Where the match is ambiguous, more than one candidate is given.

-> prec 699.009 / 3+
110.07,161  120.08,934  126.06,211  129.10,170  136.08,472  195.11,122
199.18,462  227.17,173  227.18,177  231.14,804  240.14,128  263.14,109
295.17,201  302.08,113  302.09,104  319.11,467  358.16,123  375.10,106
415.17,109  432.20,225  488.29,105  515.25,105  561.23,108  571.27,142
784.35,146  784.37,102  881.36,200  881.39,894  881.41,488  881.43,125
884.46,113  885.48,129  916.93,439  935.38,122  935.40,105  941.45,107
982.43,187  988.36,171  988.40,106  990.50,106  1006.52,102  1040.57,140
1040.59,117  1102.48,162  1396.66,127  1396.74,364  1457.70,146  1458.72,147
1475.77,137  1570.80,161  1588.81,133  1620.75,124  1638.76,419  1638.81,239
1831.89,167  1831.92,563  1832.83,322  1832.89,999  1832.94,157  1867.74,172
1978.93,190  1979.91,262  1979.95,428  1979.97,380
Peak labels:
- b18, 1832.89
- imm. F, 120.08
- imm. Y, 136.08
- b18 2+, 916.93
- b19, 1979.95
- b16-H2O, 1570.80
- imm. H, 110.07
- b15-NH3, 1458.72
- b15-H2O, 1457.70
- b16, 1588.81
- internal-LED, 358.16
- b2, 195.11
- y2, 263.14
- b19 2+, 990.50
- b5, 488.29
- b10, 1006.52
Hits:
* PPPPVIYNGAHTGSSLEDFP [0.90]
Mods: none | Backbone bonds with an ion: 6 of 19 | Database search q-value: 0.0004 | Organism: Homo sapiens

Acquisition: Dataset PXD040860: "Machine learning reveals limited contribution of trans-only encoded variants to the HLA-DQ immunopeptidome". Organism: Homo sapiens. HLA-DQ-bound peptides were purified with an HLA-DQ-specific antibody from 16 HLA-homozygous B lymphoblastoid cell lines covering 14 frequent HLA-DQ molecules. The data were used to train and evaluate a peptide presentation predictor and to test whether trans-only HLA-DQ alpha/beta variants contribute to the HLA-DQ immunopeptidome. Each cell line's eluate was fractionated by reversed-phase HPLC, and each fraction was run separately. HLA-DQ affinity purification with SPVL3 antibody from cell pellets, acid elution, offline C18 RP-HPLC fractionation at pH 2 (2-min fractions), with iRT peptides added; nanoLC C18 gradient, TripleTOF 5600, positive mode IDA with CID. Prep note: protease digestion skipped. Tandem mass spectra were obtained on TripleTOF 5600.